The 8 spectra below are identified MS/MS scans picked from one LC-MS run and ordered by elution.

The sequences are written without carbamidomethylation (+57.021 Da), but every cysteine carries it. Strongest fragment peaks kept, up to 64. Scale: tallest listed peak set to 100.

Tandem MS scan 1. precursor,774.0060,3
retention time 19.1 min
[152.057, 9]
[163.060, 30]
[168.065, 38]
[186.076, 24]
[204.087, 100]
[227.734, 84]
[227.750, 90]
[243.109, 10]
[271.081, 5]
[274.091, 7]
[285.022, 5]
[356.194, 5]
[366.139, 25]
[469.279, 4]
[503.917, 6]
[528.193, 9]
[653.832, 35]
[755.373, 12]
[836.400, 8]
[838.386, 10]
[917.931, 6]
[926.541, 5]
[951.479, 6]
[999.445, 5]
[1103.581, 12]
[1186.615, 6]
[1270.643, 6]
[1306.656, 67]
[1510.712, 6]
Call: GGQILTGN[Glycan:HexNAc2Hex5]STR
Confidence: 90%
Competing matches: nothing close
Fragment ions: oxonium HexNAc-2H2O 168.065; oxonium HexNAc-H2O 186.076; oxonium HexNAc 204.087; b3 243.109; b4 356.194; oxonium HexHexNAc 366.139; b5 469.279; Y2³⁺ 503.917; oxonium Hex2HexNAc 528.193; Y1²⁺ 653.832; Y2²⁺ 755.373; Y3²⁺ 836.400; Y0 1103.581; Y1 1306.656

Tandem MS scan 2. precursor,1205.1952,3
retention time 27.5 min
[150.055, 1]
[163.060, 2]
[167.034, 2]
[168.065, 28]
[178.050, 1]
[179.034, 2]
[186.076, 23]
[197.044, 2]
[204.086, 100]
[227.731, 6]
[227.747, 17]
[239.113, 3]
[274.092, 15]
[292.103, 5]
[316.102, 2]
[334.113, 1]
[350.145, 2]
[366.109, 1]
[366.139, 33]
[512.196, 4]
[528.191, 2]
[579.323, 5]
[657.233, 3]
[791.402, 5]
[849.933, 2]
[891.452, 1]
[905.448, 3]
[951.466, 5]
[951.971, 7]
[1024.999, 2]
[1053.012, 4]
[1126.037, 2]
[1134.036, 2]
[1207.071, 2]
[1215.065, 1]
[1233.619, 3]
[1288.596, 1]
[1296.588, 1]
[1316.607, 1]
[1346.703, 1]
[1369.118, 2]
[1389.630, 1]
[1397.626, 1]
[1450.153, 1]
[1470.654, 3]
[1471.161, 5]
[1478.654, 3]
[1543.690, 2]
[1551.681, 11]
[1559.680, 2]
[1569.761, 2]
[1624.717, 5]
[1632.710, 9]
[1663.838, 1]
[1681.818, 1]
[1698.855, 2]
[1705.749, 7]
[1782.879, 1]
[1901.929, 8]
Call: THNLTNLNPDLQYR with an N-glycan of about 1915 Da, composition not settled
Confidence: 90%
Competing matches: nothing close
Fragment ions: oxonium HexNAc-2H2O 168.065; oxonium HexNAc-H2O 186.076; oxonium HexNAc 204.086; b2 239.113; oxonium HexHexNAc 366.139; oxonium HexHexNAcFuc 512.196; oxonium Hex2HexNAc 528.191; y4 579.323; y6 791.402; Y0²⁺ 849.933; y7 905.448; Y1²⁺ 951.466; Y1²⁺+i 951.971; Y2²⁺ 1053.012; Y2+Fuc²⁺ 1126.037; Y3²⁺ 1134.036; Y4²⁺ 1215.065; b11 1233.619; y11 1346.703; Y0 1698.855; Y1 1901.929

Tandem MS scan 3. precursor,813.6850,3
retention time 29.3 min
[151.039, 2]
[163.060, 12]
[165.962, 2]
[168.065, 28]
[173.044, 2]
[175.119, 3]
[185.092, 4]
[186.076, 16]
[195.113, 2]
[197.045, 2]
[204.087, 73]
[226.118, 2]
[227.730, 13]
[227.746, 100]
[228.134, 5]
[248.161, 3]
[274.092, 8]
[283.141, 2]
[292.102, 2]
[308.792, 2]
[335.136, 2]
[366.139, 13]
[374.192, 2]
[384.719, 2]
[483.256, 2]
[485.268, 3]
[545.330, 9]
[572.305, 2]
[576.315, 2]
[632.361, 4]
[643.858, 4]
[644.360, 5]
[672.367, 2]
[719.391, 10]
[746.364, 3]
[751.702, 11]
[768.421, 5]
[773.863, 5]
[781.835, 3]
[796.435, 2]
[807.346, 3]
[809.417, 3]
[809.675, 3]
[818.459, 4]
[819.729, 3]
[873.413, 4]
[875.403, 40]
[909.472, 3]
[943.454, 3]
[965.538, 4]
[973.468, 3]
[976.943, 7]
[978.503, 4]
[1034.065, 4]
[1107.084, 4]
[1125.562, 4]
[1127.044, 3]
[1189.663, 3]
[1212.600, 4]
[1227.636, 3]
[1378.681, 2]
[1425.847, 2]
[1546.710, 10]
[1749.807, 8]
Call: GNYSCFVSSPSITK, glycosylated (about 892 Da of glycan, composition uncertain)
Confidence: 90%
Competing matches: nothing close
Fragment ions: oxonium HexNAc-2H2O 168.065; SP internal 185.092; oxonium HexNAc-H2O 186.076; oxonium HexNAc 204.087; y2 248.161; b3 335.136; oxonium HexHexNAc 366.139; y5 545.330; y6 632.361; y7 719.391; Y0²⁺ 773.863; y8 818.459; Y1²⁺ 875.403; y9 965.538; Y2²⁺ 976.943; y10 1125.562; y11 1212.600; Y0 1546.710; Y1 1749.807

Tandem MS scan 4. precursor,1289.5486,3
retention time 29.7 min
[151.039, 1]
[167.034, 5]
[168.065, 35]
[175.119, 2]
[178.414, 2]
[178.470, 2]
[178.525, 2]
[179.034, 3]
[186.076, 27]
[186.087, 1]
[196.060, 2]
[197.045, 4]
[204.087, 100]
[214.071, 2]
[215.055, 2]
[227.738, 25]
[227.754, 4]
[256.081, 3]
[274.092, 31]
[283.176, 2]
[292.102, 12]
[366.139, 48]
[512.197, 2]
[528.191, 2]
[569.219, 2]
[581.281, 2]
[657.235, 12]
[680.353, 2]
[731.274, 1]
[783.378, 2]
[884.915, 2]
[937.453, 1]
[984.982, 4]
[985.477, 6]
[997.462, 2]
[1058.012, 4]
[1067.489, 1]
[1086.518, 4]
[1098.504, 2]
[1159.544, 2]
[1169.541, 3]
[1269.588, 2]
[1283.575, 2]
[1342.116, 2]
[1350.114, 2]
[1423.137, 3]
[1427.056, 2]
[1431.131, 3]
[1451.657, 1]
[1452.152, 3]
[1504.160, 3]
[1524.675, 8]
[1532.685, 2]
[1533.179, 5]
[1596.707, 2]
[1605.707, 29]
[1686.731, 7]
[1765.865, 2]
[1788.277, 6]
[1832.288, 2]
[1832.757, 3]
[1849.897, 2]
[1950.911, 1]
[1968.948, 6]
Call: ISPGKN[Glycan:HexNAc5Hex4Fuc1NeuAc1]ATGMEVGWYR
Confidence: 90%
Competing matches: nothing close
Fragment ions: oxonium HexNAc-2H2O 168.065; y1 175.119; oxonium HexNAc-H2O 186.076; NA internal 186.087; oxonium HexNAc 204.087; oxonium NeuAc-H2O 274.092; PGK internal 283.176; oxonium NeuAc 292.102; oxonium HexHexNAc 366.139; oxonium HexHexNAcFuc 512.197; oxonium Hex2HexNAc 528.191; y4 581.281; oxonium HexHexNAcNeuAc 657.235; y5 680.353; y14²⁺ 783.378; Y1²⁺ 984.982; Y1²⁺+i 985.477; y8 997.462; Y1+Fuc²⁺ 1058.012; b11 1086.518; y9 1098.504; Y2+Fuc²⁺ 1159.544; y10 1169.541; y11 1283.575; y13-NH3 1451.657; Y0 1765.865; Y1 1968.948

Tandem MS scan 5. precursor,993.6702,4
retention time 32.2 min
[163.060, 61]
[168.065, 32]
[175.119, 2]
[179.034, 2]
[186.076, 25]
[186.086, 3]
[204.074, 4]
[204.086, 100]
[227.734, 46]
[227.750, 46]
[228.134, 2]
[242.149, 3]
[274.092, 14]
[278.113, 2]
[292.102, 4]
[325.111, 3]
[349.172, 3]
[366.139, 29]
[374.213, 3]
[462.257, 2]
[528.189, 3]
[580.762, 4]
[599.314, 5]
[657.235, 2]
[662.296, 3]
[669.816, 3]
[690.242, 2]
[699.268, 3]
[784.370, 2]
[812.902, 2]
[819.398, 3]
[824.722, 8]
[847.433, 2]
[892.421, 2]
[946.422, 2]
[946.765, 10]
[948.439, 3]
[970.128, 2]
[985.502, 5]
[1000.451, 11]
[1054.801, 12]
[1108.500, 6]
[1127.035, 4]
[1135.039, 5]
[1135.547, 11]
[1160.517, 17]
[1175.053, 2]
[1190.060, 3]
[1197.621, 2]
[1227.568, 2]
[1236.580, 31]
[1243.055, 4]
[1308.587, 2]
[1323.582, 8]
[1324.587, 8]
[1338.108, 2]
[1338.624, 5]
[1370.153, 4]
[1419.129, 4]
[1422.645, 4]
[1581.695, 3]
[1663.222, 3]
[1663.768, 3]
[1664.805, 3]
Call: AGVNYTLQVYPDEGYHISDK plus an N-glycan near 1703 Da; its composition is open
Confidence: 90%
Competing matches: nothing close
Fragment ions: oxonium HexNAc-2H2O 168.065; oxonium HexNAc-H2O 186.076; oxonium HexNAc 204.086; b3 228.134; LQ internal 242.149; NY internal 278.113; y3 349.172; oxonium HexHexNAc 366.139; y4 462.257; oxonium Hex2HexNAc 528.189; y10²⁺ 580.762; y5 599.314; y11²⁺ 662.296; PDEGYH internal 699.268; y7 819.398; Y1³⁺ 824.722; b8 847.433; Y2³⁺ 892.421; y8 948.439; Y4³⁺ 1000.451; Y0²⁺ 1135.039; Y0²⁺+i 1135.547; y10 1160.517; Y1²⁺ 1236.580; y11 1323.582; y11+i 1324.587; Y2²⁺ 1338.108; y12 1422.645

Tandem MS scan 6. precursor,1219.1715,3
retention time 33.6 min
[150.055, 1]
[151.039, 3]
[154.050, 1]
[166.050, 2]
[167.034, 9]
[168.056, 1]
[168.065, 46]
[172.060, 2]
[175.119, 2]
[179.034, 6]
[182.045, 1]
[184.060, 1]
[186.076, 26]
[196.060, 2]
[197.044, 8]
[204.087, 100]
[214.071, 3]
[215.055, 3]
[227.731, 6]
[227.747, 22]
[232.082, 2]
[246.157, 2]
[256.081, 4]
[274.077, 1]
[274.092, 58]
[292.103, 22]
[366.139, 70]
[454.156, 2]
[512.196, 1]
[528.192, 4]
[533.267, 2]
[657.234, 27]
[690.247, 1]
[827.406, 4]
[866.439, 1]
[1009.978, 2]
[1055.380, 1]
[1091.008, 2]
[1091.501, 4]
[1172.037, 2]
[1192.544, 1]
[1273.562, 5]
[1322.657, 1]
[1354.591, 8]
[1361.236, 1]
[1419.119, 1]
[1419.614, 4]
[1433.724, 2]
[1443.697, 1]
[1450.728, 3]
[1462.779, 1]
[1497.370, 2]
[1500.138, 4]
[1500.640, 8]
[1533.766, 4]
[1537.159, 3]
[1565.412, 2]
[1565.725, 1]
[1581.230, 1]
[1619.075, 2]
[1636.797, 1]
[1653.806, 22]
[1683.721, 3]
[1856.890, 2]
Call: SLGNVNFSVSAEAR with an N-glycan of about 2205 Da, composition not settled
Confidence: 90%
Competing matches: nothing close
Fragment ions: oxonium HexNAc-2H2O 168.065; y1 175.119; oxonium HexNAc-H2O 186.076; oxonium HexNAc 204.087; y2 246.157; oxonium NeuAc-H2O 274.092; oxonium NeuAc 292.103; oxonium HexHexNAc 366.139; oxonium Hex2HexNAc 528.192; y5 533.267; oxonium HexHexNAcNeuAc 657.234; Y1²⁺ 827.406; y8 866.439; Y3²⁺ 1009.978; Y4²⁺ 1091.008; Y4²⁺+i 1091.501; Y5²⁺ 1172.037; Y0 1450.728; Y1 1653.806; Y2 1856.890

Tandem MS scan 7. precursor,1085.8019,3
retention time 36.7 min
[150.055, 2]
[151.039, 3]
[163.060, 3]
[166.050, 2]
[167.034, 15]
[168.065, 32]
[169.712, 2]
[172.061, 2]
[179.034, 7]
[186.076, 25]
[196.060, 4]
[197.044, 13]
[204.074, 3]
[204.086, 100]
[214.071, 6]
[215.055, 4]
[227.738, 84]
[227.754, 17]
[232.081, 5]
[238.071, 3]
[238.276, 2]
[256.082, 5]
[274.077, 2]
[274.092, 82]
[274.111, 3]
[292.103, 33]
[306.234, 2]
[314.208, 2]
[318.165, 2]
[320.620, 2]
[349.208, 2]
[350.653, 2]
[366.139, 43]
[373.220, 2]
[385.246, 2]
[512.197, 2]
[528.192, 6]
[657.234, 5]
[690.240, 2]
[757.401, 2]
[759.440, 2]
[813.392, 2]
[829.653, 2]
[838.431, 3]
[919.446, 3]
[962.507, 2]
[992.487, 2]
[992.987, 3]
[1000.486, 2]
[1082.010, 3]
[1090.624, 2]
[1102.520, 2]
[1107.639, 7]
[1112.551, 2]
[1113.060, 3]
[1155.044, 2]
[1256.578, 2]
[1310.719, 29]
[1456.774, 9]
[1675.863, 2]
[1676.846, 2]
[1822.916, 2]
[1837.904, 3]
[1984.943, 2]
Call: VLTLAN[Glycan:HexNAc3Hex5Fuc1NeuAc2]FTTK
Confidence: 90%
Competing matches: nothing close
Fragment ions: oxonium HexNAc-2H2O 168.065; oxonium HexNAc-H2O 186.076; oxonium HexNAc 204.086; oxonium NeuAc-H2O 274.092; oxonium NeuAc 292.103; b3 314.208; y3 349.208; oxonium HexHexNAc 366.139; oxonium HexHexNAcFuc 512.197; oxonium Hex2HexNAc 528.192; oxonium HexHexNAcNeuAc 657.234; Y2²⁺ 757.401; b7 759.440; Y3²⁺ 838.431; Y4²⁺ 919.446; Y5²⁺ 1000.486; Y0 1107.639; Y1 1310.719; Y1+Fuc 1456.774; Y3 1675.863; Y4 1837.904

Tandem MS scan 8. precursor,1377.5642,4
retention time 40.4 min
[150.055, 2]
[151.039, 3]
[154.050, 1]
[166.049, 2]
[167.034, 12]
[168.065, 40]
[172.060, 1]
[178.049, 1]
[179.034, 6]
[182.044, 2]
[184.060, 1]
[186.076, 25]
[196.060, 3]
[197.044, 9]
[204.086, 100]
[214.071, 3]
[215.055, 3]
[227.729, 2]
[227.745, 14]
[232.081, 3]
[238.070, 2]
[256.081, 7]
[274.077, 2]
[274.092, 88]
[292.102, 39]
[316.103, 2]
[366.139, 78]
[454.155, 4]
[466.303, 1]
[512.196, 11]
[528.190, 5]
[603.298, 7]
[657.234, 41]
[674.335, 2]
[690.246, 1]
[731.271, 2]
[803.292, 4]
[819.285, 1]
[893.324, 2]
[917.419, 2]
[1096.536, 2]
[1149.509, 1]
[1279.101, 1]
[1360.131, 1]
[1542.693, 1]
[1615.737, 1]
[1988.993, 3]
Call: AVISLLNETMNEAPEETK with an N-glycan of about 3518 Da, composition not settled
Confidence: 90%
Competing matches: nothing close
Fragment ions: oxonium HexNAc-2H2O 168.065; oxonium HexNAc-H2O 186.076; oxonium HexNAc 204.086; oxonium NeuAc-H2O 274.092; oxonium NeuAc 292.102; oxonium HexHexNAc 366.139; b5-H2O 466.303; oxonium HexHexNAcFuc 512.196; oxonium Hex2HexNAc 528.190; y5 603.298; oxonium HexHexNAcNeuAc 657.234; y6 674.335; y8 917.419; Y1²⁺ 1096.536; y10 1149.509; Y3²⁺ 1279.101; Y4²⁺ 1360.131; Y0 1988.993

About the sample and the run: The digestion used trypsin. These are HCD spectra.